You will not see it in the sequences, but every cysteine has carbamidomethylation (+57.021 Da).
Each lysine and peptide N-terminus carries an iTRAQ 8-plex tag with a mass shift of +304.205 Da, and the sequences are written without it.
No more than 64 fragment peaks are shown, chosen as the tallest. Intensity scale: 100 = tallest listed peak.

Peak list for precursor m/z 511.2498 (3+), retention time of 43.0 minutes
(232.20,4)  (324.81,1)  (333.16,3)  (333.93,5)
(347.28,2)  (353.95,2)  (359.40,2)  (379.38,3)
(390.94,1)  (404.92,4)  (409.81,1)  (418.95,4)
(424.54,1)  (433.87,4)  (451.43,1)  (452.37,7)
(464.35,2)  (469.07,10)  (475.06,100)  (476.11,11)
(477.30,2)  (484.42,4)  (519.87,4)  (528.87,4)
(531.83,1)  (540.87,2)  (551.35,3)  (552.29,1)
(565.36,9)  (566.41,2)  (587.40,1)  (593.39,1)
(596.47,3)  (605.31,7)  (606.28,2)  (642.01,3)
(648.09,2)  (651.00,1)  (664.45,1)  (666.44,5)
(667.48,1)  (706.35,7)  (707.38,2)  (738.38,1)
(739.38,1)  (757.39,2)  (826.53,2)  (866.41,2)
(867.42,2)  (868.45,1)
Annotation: y2 = 232.20, y3 = 347.28, y5 = 605.31, y6 = 706.35, y7 = 866.41, y7 2+ = 433.87, y8 2+ = 484.42, b1 = 452.37, b2 = 565.36, b3 = 666.44, b6 2+ = 528.87, y8-H2O 2+ = 475.06, b6-H2O 2+ = 519.87, b8-H2O 2+ = 642.01, b2 M+1 = 566.41, y5 M+1 = 606.28, b3 M+1 = 667.48, y6 M+1 = 707.38
Hits:
- FLTCTEEDGR | 0.99
Formula: C57[13C]7H102N17[15N]O23S
Theoretical neutral mass: 1530.7291 Da
Mass error: -1.0 ppm
Matched intensity: 68%
Bond coverage: 8 of 9
Precursor neutral mass: 1530.728 Da
Order taken from the database: G9-R10

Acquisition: The sample is from Rattus rattus. The sample: material: INS-1E insulinoma cells; strain: INS-1E. enzyme=trypsin. The measurements used LTQ Orbitrap Velos as the mass spectrometer and CID for fragmentation. Fragment tolerance: 0.5 m/z.